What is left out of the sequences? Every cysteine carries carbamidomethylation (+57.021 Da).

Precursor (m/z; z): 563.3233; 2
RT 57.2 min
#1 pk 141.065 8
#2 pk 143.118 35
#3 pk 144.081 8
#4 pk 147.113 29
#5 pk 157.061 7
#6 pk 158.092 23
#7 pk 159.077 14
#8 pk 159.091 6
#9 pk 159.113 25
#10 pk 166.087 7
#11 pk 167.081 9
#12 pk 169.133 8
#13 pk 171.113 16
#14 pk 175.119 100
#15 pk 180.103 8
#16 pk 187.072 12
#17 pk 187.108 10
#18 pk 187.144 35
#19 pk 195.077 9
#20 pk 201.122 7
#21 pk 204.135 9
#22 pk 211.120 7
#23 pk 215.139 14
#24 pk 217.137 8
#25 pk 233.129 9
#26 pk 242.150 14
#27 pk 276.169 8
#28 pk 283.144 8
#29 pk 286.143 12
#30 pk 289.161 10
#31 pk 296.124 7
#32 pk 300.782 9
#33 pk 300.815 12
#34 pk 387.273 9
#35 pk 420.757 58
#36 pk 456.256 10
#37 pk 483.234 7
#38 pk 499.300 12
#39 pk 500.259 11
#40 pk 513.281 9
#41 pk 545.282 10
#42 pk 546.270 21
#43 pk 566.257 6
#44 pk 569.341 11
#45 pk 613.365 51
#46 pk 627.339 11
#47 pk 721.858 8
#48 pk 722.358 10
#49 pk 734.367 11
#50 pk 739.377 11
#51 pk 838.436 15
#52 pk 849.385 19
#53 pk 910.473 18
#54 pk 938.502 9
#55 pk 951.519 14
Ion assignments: {"y1 +R": 175.12, "y3 +VI": 387.27, "y5 +PE": 613.37, "y7^2 +AR": 420.76, "b2 +GL": 171.11, "b3 +D": 286.14, "b5 +AR": 513.28, "b7 +PE": 739.38, "b8 +V": 838.44, "b9 +I": 951.52, "y1-NH3": 158.09, "y8-NH3": 938.50, "b7-NH3": 722.36, "a2": 143.12, "DA-CO internal": 159.08, "DA internal": 187.07, "LDAR internal": 456.26}
Possible peptides:
  GLDARPEVIR | 0.99
Mods: none | Chemical formula: C48H84N16O15 | Theoretical neutral mass: 1124.6302 Da | Intensity explained: 48% | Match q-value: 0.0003 | From protein: Cadherin-1 (Cdh1, Q9R0T4) | Residues: 779-788 | Observed mass: 1124.632 Da

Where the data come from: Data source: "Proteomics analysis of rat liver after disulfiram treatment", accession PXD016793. This one is from Rattus norvegicus. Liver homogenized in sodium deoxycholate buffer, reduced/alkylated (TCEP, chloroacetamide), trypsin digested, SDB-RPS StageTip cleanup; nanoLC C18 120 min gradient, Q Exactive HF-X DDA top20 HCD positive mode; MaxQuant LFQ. The sample: strain: Sprague-Dawley; material: liver; treatment: disulfiram; dose: 100 mg/kg body weight; medium: standard diet; time: 12 weeks. Enzymatic digestion was performed using trypsin. Fragmentation: HCD.